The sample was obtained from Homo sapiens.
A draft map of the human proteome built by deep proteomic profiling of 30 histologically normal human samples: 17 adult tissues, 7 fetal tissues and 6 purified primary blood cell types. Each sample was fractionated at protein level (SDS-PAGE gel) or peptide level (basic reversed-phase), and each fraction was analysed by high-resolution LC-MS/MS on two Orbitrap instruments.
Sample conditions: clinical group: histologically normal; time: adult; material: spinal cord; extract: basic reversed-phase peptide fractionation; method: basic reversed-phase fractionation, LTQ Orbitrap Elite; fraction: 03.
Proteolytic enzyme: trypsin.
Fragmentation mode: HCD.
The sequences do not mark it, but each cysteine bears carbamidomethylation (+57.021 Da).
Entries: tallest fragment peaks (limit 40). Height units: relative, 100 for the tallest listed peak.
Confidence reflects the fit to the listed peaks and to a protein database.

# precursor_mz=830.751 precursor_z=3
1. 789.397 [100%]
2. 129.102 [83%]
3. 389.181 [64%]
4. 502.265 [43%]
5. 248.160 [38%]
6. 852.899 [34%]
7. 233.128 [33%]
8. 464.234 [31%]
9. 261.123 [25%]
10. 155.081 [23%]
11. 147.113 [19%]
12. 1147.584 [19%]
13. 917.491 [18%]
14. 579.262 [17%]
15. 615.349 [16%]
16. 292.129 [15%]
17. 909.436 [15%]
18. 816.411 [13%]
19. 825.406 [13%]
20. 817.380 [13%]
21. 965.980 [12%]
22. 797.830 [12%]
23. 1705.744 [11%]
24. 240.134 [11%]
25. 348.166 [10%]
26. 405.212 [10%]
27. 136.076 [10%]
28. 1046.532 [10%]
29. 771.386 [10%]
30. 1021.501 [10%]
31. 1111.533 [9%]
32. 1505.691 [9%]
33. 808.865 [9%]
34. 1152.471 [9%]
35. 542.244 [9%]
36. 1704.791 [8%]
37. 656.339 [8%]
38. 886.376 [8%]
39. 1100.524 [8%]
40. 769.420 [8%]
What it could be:
1) [+43.0058]-KPYQLIAQDNETEKPIDSETK [0.99]
Mods: carbamylation on the N-terminus
Monoisotopic mass: 2489.2286 Da
Backbone bonds with an ion: 14 of 20
Protein: Excitatory amino acid transporter 1 (SLC1A3, P43003)
Stretches of unproven order: K1-P2, Y3-Q4, D9-E11, P15-I16, S18-E19
Annotation:
1. 789.397 [100%] y7
2. 129.102 [83%] y1-H2O
3. 389.181 [64%] PYQ internal
4. 502.265 [43%] PYQL internal
5. 248.160 [38%] y2
6. 852.899 [34%] y15++
7. 233.128 [33%] PY-CO internal
8. 464.234 [31%] y4
9. 261.123 [25%] PY internal
10. 155.081 [23%] n/a
11. 147.113 [19%] y1
12. 1147.584 [19%] y10
13. 917.491 [18%] y8
14. 579.262 [17%] y5
15. 615.349 [16%] PYQLI internal
16. 292.129 [15%] YQ internal
17. 909.436 [15%] y16++
18. 816.411 [13%] n/a
19. 825.406 [13%] n/a
20. 817.380 [13%] y14++
21. 965.980 [12%] y17++
22. 797.830 [12%] n/a
23. 1705.744 [11%] n/a
24. 240.134 [11%] n/a
25. 348.166 [10%] n/a
26. 405.212 [10%] YQL internal
27. 136.076 [10%] immonium Y
28. 1046.532 [10%] y9
29. 771.386 [10%] y7-H2O
30. 1021.501 [10%] y18-NH3++
31. 1111.533 [9%] y19++
32. 1505.691 [9%] y13
33. 808.865 [9%] y14-NH3++
34. 1152.471 [9%] n/a
35. 542.244 [9%] PIDSE internal
36. 1704.791 [8%] y15
37. 656.339 [8%] b5-NH3
38. 886.376 [8%] n/a
39. 1100.524 [8%] n/a
40. 769.420 [8%] b6-NH3